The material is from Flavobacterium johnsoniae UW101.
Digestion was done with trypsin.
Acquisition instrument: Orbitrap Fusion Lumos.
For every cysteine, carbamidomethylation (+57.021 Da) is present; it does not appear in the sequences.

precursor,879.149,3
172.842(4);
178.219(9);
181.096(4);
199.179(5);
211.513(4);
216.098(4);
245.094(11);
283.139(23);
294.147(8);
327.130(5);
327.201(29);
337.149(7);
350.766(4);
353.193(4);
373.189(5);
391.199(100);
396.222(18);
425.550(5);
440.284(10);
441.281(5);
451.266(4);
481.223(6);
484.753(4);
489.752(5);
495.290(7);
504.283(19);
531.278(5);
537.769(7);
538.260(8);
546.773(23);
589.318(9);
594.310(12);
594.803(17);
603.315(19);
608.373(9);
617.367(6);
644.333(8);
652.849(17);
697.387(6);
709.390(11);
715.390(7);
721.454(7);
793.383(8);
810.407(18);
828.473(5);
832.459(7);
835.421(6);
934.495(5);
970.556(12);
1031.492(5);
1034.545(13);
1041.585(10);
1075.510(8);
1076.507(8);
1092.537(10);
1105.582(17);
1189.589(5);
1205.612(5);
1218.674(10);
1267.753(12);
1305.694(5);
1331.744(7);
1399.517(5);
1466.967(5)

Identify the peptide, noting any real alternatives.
{"QNKPNDLPANIVIIATTSQILPM[Oxidation]K": "99%"}

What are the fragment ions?
294.147: y2
391.199: y3
504.283: y4
617.367: y5
832.459: y7
1034.545: y9
1105.582: y10
1218.674: y11
1331.744: y12
810.407: b7
489.752: b9^2
1092.537: b10
546.773: b10^2
1205.612: b11
603.315: b11^2
652.849: b12^2
709.390: b13^2
327.201: y3-CH4SO
373.189: y3-H2O
440.284: y4-CH4SO
970.556: y9-CH4SO
1041.585: y10-CH4SO
1267.753: y12-CH4SO
353.193: b3-H2O
283.139: b5-NH3^2
793.383: b7-NH3
1075.510: b10-NH3
537.769: b10-H2O^2
538.260: b10-NH3^2
594.310: b11-H2O^2
594.803: b11-NH3^2
644.333: b12-NH3^2
216.098: SQ internal
245.094: PM[Oxidation] internal
327.130: PND internal
396.222: LPAN internal
495.290: PANIV internal
608.373: PANIVI internal
1076.507: b10-NH3 iso1

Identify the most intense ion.
At m/z 391.199 the ion is y3, which denotes the last 3 residues (PMK), charge 1+.